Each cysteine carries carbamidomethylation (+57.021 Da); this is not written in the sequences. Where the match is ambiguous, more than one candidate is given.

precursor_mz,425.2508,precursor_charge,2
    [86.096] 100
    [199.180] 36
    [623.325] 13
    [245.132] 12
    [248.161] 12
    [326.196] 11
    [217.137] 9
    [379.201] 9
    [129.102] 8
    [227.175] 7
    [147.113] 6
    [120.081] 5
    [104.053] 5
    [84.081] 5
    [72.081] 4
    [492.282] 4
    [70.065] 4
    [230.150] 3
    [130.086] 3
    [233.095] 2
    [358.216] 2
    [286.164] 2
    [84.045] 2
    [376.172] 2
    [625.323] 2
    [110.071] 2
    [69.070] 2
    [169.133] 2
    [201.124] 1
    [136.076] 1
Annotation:
147.11 y(1)
248.16 y(2)
379.20 y(3)
492.28 y(4)
623.33 y(5)
227.18 b(2)
358.22 b(3)
129.10 y(1)-H2O
130.09 y(1)-NH3
230.15 y(2)-H2O
199.18 a(2)
217.14 internal IM-CO
233.10 internal MT
245.13 internal IM
376.17 internal MLM
84.08 Imm-K-NH3
86.10 Imm-L/I
104.05 Imm-M
Likeliest peptide: LIMLMTK [high, 99%]
Molecular formula: C38H72N8O9S2
Monoisotopic mass: 848.4864 Da
Error: +0.8 ppm
Share of listed intensity explained: 86%
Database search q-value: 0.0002
Source protein: Aspartate--tRNA(Asp/Asn) ligase (aspS, P56459)
Residues: 530-536
Taxon: Helicobacter pylori
Measured neutral mass: 848.487 Da
Order not fixed by the main ion series: none

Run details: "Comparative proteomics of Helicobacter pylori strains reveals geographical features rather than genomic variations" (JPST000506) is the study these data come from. Sample details: organism: Helicobacter pylori. Proteins were digested with trypsin.